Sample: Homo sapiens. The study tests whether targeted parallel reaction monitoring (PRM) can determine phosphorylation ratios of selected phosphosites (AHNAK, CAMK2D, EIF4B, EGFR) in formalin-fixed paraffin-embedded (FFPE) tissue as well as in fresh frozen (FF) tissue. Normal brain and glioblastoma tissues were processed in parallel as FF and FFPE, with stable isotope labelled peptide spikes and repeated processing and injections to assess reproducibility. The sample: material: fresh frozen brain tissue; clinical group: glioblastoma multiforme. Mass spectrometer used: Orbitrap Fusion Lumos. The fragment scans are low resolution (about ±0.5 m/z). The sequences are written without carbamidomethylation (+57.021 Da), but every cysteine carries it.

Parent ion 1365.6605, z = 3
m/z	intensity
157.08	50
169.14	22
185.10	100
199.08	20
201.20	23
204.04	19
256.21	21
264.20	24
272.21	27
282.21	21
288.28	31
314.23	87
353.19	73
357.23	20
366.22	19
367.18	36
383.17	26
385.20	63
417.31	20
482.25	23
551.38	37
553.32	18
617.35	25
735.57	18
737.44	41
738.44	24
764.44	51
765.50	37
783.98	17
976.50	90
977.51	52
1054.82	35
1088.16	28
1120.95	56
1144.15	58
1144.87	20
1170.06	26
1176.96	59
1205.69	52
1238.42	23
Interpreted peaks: no assignments
Peptide call: no confident match